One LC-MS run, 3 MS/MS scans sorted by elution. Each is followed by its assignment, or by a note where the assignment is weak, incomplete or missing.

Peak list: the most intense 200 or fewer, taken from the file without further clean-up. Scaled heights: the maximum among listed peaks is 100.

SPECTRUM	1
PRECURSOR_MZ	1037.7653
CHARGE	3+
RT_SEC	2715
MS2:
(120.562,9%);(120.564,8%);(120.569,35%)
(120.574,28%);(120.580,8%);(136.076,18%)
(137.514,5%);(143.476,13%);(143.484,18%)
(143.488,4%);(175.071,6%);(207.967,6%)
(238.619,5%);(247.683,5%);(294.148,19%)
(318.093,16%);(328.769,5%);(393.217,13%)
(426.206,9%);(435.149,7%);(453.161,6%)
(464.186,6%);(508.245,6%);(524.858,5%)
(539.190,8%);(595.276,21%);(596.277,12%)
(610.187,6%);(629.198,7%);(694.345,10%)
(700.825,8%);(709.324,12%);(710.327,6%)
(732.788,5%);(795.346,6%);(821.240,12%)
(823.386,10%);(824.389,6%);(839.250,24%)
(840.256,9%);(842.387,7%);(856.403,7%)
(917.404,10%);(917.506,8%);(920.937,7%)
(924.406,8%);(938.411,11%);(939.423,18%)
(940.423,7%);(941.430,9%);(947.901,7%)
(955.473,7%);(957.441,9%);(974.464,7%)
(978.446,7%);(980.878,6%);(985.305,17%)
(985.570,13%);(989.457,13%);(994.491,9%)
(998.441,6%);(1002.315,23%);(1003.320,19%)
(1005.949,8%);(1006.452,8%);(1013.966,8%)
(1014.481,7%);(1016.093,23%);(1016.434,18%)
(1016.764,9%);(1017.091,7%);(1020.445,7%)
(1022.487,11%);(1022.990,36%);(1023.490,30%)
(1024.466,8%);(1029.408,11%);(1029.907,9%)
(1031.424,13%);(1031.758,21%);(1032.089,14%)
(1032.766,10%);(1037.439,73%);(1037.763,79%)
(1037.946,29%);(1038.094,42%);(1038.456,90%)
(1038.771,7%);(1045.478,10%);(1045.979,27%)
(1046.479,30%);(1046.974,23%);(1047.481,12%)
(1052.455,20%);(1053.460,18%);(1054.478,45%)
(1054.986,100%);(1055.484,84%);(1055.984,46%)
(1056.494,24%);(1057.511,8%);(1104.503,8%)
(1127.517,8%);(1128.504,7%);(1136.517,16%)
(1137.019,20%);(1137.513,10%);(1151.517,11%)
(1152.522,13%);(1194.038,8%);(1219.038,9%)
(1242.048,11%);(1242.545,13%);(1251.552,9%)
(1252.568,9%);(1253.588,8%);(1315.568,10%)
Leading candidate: SDDYMN[Deamidated]NYPGDRPADFTVNDEVSDVM[Oxidation]K
Reliability: low, 45%
Other contenders: SDDYMNN[Deamidated]YPGDRPADFTVNDEVSDVM[Oxidation]K (low, 40%); none of these (very low, 15%)
Protein: Condensin complex subunit dpy-26 (dpy-26, G5EGE9)
Precursor neutral mass: 3110.274 Da
Assigned peaks, taking the likeliest candidate: 136.076 (Imm-Y), 175.071 (a2), 294.148 (y2), 318.093 (b3), 393.217 (y3), 426.206 (internal PGDR), 508.245 (y4), 595.276 (y5), 596.277 (y5 13C), 694.345 (y6), 823.386 (y7), 824.389 (y7 13C), 938.411 (y8), 980.878 (b17^2), 1005.949 (y18^2), 1006.452 (y18^2 13C), 1016.434 (parent-CH4SO^3), 1016.764 (parent-CH4SO^3 13C), 1017.091 (parent-CH4SO^3 13C2), 1022.487 (y19-CH4SO^2), 1037.763 (parent^3), 1038.094 (parent^3 13C), 1045.478 (y19-H2O^2), 1045.979 (y19-NH3^2), 1046.479 (y19-NH3^2 13C), 1046.974 (y19-NH3^2 13C2), 1047.481 (y19-NH3^2 13C3), 1052.455 (y9), 1053.460 (y9 13C), 1054.478 (y19^2), 1054.986 (y19^2 13C), 1055.484 (y19^2 13C2), 1055.984 (y19^2 13C3), 1151.517 (y10), 1152.522 (y10 13C), 1242.048 (y22-NH3^2), 1242.545 (y22-NH3^2 13C), 1252.568 (y11)

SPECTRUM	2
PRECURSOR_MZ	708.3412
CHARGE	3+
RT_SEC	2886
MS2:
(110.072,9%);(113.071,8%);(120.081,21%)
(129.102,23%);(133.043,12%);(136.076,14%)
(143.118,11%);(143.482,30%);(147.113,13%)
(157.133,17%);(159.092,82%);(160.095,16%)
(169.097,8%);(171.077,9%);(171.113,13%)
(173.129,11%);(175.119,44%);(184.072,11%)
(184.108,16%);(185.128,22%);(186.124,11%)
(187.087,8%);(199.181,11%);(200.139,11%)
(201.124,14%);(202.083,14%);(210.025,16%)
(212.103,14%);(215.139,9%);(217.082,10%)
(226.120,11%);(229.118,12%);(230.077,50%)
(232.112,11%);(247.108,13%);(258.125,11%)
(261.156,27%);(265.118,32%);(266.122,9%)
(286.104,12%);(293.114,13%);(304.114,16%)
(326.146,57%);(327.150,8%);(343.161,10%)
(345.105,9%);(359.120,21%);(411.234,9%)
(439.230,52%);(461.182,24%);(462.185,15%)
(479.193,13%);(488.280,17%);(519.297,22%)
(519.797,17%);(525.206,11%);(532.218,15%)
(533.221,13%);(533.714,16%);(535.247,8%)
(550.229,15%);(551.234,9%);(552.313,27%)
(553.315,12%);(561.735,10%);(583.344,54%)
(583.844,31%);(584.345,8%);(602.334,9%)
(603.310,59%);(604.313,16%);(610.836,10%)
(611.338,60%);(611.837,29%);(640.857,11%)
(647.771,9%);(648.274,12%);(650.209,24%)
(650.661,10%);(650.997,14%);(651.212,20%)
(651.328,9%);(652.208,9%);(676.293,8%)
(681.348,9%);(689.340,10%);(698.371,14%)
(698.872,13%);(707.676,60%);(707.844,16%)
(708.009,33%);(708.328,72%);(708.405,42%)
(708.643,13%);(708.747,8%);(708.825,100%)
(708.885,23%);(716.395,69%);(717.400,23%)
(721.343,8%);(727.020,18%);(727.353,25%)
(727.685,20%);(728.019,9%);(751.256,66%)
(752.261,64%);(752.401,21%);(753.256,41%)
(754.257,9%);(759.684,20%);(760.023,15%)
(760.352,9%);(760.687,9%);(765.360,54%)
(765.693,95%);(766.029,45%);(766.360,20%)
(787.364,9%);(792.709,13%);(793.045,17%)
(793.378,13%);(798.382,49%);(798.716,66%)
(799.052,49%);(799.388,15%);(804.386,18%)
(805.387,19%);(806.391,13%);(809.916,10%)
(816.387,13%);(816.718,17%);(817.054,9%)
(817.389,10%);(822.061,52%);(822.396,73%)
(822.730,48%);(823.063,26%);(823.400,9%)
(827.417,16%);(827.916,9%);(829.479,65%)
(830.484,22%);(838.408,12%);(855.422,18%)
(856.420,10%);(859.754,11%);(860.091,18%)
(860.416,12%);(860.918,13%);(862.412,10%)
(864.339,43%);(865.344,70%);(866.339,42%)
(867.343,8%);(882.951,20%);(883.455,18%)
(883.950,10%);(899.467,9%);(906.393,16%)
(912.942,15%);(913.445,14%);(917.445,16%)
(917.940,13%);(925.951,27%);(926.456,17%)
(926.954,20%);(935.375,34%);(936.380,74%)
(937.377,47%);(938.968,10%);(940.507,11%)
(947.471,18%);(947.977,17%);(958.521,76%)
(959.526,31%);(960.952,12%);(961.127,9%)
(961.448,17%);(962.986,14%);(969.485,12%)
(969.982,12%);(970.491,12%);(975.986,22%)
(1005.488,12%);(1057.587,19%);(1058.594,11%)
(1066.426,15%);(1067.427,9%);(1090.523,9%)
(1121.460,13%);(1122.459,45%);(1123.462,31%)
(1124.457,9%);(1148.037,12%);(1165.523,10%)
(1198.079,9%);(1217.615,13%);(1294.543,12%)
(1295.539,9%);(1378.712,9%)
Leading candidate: NDEFK[Carbamidomethyl]SQC[Carbamidomethyl]VELIDNINK
Reliability: moderate, 70%
Other contenders: none of these (very low, 30%)
Precursor neutral mass: 2122.002 Da
Assigned peaks: 120.081 (Imm-F), 129.102 (y1-H2O), 133.043 (Imm-C(cam)), 147.113 (y1), 202.083 (a2), 230.077 (b2), 261.156 (y2), 343.161 (internal IDN), 359.120 (b3), 488.280 (y4), 525.206 (b8-NH3^2), 533.714 (b8^2), 603.310 (y5), 604.313 (y5 13C), 647.771 (b10^2), 648.274 (b10^2 13C), 716.395 (y6), 717.400 (y6 13C), 829.479 (y7), 830.484 (y7 13C), 882.951 (y14^2), 883.455 (y14^2 13C), 883.950 (y14^2 13C2), 906.393 (b7), 938.968 (y15-NH3^2), 940.507 (y8-H2O), 947.471 (y15^2), 947.977 (y15^2 13C), 958.521 (y8), 959.526 (y8 13C), 1057.587 (y9), 1058.594 (y9 13C), 1066.426 (b8), 1067.427 (b8 13C), 1217.615 (y10), 1294.543 (b10), 1295.539 (b10 13C)

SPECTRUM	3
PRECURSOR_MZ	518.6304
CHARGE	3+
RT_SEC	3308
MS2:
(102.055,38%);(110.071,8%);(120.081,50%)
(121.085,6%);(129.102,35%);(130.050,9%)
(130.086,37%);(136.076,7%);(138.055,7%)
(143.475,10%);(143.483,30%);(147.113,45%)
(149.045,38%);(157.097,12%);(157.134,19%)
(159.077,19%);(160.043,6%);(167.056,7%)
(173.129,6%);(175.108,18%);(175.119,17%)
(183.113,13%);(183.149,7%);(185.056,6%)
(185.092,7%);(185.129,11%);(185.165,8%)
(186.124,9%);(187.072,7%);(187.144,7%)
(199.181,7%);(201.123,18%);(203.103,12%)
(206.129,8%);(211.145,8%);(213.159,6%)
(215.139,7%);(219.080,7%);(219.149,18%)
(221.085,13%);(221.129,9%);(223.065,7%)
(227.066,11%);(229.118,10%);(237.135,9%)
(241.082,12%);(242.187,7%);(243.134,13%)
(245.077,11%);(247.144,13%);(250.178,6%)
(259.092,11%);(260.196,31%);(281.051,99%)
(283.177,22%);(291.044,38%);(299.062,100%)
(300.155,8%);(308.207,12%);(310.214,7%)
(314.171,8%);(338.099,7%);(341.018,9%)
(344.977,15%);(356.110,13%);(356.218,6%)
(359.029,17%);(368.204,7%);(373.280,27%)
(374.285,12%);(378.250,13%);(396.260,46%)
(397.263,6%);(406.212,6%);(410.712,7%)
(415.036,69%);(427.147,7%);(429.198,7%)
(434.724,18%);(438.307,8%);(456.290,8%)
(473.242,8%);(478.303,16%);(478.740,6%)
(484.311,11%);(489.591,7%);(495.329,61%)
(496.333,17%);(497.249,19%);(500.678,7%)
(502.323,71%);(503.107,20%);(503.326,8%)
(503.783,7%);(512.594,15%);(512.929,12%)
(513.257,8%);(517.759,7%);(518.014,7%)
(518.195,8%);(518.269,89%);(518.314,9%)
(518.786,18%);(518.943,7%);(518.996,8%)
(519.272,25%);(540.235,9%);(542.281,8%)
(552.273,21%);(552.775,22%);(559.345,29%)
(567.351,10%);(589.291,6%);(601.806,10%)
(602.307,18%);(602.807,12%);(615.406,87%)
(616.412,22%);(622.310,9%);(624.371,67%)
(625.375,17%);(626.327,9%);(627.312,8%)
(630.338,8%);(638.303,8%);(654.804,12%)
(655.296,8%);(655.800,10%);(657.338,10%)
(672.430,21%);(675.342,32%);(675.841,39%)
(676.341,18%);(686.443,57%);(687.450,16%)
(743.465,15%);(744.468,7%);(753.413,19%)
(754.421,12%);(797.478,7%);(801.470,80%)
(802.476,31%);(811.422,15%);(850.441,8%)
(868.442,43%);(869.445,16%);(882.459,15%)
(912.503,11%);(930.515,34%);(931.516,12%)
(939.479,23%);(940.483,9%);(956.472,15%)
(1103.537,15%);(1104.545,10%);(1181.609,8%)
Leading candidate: K[Carbamidomethyl]PLVEEDALEILK
Reliability: low, 50%
Other contenders: [Carbamidomethyl]-KPLVEEDALEILK (low, 40%)
Protein: Condensin complex subunit capg-1 (capg-1, G5EFJ4)
Precursor neutral mass: 1552.869 Da
Assigned peaks, taking the likeliest candidate: 102.055 (Imm-E), 129.102 (y1-H2O), 130.086 (y1-NH3), 147.113 (y1), 187.144 (y3^2), 242.187 (y2-H2O), 260.196 (y2), 283.177 (b2), 300.155 (internal DAL), 308.207 (y5^2), 310.214 (internal PLV), 314.171 (internal ALE), 356.218 (internal LEI), 368.204 (b6-H2O^2), 373.280 (y3), 374.285 (y3 13C), 378.250 (b3-H2O), 396.260 (b3), 397.263 (b3 13C), 429.198 (internal EDAL), 434.724 (b7^2), 478.303 (b4-NH3), 484.311 (y4-H2O), 495.329 (b4), 496.333 (b4 13C), 502.323 (y4), 503.326 (y4 13C), 615.406 (y5), 616.412 (y5 13C), 624.371 (b5), 625.375 (b5 13C), 686.443 (y6), 687.450 (y6 13C), 753.413 (b6), 754.421 (b6 13C), 801.470 (y7), 802.476 (y7 13C), 868.442 (b7), 869.445 (b7 13C), 912.503 (y8-H2O), 930.515 (y8), 931.516 (y8 13C), 939.479 (b8), 940.483 (b8 13C), 1181.609 (b10)

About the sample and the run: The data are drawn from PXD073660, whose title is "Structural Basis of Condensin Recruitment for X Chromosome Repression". This one is from Caenorhabditis elegans. The sample: treatment: BS3 cross-linking; dose: 0.5 mM BS3; extract: in-gel trypsin digest of cross-linked bands. The proteins underwent trypsin digestion. What were the spectra measured on? Orbitrap Ascend.